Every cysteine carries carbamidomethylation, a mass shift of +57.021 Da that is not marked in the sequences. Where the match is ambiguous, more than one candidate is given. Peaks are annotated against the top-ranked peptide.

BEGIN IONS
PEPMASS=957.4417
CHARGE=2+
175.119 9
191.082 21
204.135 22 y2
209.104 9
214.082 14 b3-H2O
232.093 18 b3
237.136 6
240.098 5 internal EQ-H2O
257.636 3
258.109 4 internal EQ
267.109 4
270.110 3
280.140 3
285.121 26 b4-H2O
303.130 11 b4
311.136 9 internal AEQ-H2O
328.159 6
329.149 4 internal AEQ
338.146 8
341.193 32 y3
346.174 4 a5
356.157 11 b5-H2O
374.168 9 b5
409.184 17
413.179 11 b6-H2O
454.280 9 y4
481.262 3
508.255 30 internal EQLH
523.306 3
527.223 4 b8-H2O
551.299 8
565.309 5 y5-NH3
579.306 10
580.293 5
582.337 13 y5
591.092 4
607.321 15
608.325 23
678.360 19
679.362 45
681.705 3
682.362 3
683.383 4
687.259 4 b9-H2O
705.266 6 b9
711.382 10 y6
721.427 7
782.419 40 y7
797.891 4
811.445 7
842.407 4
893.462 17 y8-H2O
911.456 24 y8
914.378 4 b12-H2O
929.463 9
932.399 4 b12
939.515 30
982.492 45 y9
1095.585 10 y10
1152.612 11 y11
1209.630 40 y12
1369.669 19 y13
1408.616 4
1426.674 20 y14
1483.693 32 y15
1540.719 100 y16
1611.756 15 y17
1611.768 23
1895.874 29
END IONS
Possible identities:
#1 SGSAAGGGCGGLAEAEQLHGK | confident
Mods: only the fixed ones | Precursor mass error: -0.5 ppm | Intensity explained: 64% | Cleavages seen: 17 of 20 | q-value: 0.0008 | Protein: Bifunctional purine biosynthesis protein PurH (purH, A0ABY3Z526) | Protein positions: 238-258 | Peptide ends: one end was not made by the enzyme | Residues whose order the peaks leave open: S1-S3, G20-K21

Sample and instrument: The sample is from Streptomyces rimosus subsp. rimosus. The proteins underwent trypsin digestion. Acquisition was done on Q Exactive HF. Fragment peaks have been charge-reduced to 1+ wherever their charge could be determined.